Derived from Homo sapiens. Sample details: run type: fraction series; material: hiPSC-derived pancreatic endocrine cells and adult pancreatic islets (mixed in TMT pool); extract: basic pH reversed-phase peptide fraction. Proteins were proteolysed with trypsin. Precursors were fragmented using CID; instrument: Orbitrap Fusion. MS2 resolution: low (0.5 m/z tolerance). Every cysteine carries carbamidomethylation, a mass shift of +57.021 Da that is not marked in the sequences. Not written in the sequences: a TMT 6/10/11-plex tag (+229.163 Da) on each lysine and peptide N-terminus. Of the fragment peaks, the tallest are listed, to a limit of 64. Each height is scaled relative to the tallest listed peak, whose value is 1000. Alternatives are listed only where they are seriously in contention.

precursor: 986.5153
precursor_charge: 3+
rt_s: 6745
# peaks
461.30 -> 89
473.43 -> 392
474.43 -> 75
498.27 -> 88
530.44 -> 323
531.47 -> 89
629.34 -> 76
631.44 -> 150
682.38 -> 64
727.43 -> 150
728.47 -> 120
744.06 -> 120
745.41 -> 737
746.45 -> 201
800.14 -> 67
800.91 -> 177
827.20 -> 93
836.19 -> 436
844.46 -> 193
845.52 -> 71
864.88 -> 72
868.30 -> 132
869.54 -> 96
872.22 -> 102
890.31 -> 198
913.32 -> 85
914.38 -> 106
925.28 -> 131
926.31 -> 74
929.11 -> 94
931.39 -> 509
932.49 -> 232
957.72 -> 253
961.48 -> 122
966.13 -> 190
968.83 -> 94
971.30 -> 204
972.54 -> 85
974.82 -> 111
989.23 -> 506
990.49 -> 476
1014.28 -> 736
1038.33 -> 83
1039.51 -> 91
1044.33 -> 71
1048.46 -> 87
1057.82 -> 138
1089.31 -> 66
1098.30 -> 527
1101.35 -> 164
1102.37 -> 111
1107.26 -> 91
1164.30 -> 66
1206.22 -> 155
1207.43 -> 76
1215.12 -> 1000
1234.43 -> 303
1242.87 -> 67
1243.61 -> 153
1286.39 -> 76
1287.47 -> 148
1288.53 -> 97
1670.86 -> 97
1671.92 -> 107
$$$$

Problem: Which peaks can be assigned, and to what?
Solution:
461.30,b2
473.43,y2
474.43,y2 13C
530.44,y3
531.47,y3 13C
629.34,b4
631.44,y4
727.43,y5-H2O or y13-H2O++
744.06,b13++
745.41,y5
746.45,y5 13C
800.14,b14++
836.19,b15++ or y15++
844.46,y6
845.52,y6 13C
864.88,b16++
872.22,b7-H2O
890.31,b7
914.38,y7-NH3
929.11,b17++
931.39,y7
932.49,y7 13C
957.72,b18++
961.48,a8
971.30,b8-H2O
989.23,b8
1014.28,b19++
1044.33,y8
1048.46,b20-H2O++
1057.82,b20++
1098.30,b21-H2O++
1101.35,y9
1102.37,y9 13C
1107.26,b21++
1164.30,b22++
1242.87,b24++
1286.39,b11
1287.47,y11
1288.53,y11 13C
1670.86,b15

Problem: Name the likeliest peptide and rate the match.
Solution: CAPASSSVPAEAELAGEGISVNTGPK
Estimated confidence: near certain, 99%

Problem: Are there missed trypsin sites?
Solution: It has none.

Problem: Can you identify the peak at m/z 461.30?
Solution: What appears at m/z 461.30 is b2, namely the first 2 residues (CA), charge 1+.

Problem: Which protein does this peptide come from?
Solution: Phosducin-like protein (PDCL, Q13371), residues 35 to 60.

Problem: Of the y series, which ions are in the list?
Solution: y2, y3, y4, y5, y6, y7, y8, y9 and y11.